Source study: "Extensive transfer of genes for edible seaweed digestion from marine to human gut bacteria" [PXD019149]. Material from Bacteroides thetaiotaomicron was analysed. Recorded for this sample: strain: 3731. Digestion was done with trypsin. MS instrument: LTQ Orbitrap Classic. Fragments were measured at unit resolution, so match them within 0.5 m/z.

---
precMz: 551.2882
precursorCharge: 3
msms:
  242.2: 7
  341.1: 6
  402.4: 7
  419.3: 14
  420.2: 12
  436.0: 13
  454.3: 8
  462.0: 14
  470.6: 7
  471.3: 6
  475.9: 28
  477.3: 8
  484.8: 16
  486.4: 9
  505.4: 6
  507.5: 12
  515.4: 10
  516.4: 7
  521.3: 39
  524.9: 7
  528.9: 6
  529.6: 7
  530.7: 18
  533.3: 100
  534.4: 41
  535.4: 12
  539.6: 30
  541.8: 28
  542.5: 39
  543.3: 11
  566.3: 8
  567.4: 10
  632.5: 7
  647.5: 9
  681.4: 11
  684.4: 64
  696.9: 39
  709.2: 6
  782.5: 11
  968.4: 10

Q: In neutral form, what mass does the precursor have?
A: Multiplying (m/z − 1.00728) by 3 gives a neutral mass of 1650.843 Da.

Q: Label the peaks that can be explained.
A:
b2: 242.2
b3: 341.1
y7 2+: 436.0
b4: 454.3
b8-H2O 2+: 475.9
y8-H2O 2+: 477.3
b8 2+: 484.8
y8 2+: 486.4
y5: 521.3
b9 2+: 566.3
b5: 567.4
y11-H2O 2+: 647.5
b6: 681.4
y6: 684.4
y12-H2O 2+: 696.9
b7: 782.5
b8: 968.4

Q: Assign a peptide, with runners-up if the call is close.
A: IQVILNTWYGGEMK
Confidence: 0.99

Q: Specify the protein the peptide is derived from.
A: Phosphoenolpyruvate carboxykinase (ATP) (pckA, Q8A414), residues 193 to 206.

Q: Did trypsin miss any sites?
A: No.

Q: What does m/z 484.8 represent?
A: m/z 484.8: b8 2+, the first 8 residues (IQVILNTW), charge 2+.

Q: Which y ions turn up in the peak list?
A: y5, y6, y7 and y8.